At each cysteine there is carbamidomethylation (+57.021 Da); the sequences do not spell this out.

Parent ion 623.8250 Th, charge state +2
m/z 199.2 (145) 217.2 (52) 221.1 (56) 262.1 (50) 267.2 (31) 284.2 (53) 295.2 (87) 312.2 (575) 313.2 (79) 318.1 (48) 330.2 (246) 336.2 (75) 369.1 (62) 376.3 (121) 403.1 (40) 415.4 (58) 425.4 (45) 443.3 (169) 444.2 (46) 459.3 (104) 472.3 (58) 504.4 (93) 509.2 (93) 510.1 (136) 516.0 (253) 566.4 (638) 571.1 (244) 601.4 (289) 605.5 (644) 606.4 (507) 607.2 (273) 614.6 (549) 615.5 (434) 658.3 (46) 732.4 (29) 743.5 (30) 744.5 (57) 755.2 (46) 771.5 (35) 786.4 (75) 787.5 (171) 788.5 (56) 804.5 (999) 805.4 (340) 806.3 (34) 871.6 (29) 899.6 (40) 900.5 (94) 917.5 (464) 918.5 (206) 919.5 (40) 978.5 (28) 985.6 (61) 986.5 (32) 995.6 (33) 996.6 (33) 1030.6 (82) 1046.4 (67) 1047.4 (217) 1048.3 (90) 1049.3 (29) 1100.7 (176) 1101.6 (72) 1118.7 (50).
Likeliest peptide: DTLLWNKNDK
Confidence in the match: secure
Runners-up: none
Chemical formula: C55H87N15O18; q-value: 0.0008; Protein: SWI/SNF chromatin-remodeling complex subunit SNF5 (SNF5, P18480); Residues: 475-484; Species: Saccharomyces cerevisiae; Precursor neutral mass: 1245.635 Da; Residues whose order the peaks leave open: W5-N6
What each peak is: 199.2 (b2-H2O), 217.2 (b2), 262.1 (y2), 312.2 (b3-H2O), 330.2 (b3), 376.3 (y3), 415.4 (a4), 425.4 (b4-H2O), 443.3 (b4), 444.2 (b4 iso1), 459.3 (y7++), 504.4 (y4), 516.0 (y8++), 566.4 (y9++), 601.4 (y5-NH3 or a5), 614.6 (precursor-H2O++), 743.5 (b6), 786.4 (y6-H2O), 787.5 (y6-NH3), 788.5 (y6-NH3 iso1), 804.5 (y6), 805.4 (y6 iso1), 871.6 (b7), 899.6 (y7-H2O), 900.5 (y7-NH3), 917.5 (y7), 918.5 (y7 iso1), 985.6 (b8), 986.5 (b8 iso1), 1030.6 (y8), 1100.7 (b9), 1101.6 (b9 iso1)

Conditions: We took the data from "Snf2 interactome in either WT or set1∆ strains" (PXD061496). The sample analysed here came from Saccharomyces cerevisiae. Experimental condition: material: Snf2-GFP affinity purification; extract: GFP nanobody pull-down, in-gel trypsin digest. Cleaved with trypsin. Spectra from Orbitrap Fusion. Fragment tolerance: 0.5 m/z.